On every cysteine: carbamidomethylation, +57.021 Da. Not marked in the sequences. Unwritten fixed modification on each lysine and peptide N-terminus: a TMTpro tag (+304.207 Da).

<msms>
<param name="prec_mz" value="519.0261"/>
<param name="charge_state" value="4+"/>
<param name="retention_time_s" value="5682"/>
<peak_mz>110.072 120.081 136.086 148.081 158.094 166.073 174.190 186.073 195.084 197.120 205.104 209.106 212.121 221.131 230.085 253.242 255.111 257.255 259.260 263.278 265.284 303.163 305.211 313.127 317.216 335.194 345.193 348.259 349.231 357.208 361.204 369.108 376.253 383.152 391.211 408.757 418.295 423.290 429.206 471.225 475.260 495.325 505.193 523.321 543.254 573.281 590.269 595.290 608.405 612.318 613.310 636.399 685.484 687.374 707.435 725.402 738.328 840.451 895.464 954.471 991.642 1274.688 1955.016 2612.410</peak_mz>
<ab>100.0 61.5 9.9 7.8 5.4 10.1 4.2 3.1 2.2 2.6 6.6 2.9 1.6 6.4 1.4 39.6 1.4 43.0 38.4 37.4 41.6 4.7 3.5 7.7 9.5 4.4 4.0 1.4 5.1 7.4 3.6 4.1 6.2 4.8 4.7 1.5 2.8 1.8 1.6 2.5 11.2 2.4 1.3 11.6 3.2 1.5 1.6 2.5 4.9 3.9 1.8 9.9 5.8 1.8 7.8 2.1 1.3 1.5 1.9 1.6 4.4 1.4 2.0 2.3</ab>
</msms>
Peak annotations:
* 475.26 = y4+
* 612.32 = y5+
* 725.40 = y6+
* 954.47 = y8+
* 376.25 = b1+
* 523.32 = b2+
* 636.40 = b3+
* 707.44 = b4+
* 158.09 = y1-NH3+
* 595.29 = y5-NH3+
* 348.26 = a1+
* 495.33 = a2+
* 608.41 = a3+
* 110.07 = imm. H
* 120.08 = imm. F
* 305.21 = cleaved tag
Top hit: AFIAHFQDNLHSVNR (0.99)
PTMs: only the fixed ones
Calculated mass: 2072.0876 Da
Matched intensity: 39%
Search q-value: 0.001
Measured neutral mass: 2072.075 Da
Order taken from the database: H5-Q7, D8-N9, S12-R15

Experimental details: Material from Cricetulus griseus was analysed. Recorded for this sample: run type: fraction series; strain: CHO-K1 GS; material: cells; extract: tryptic peptides, high pH reversed-phase fraction; fraction: fraction 4. Enzyme: trypsin. Measurements were performed with timsTOF Pro as the instrument.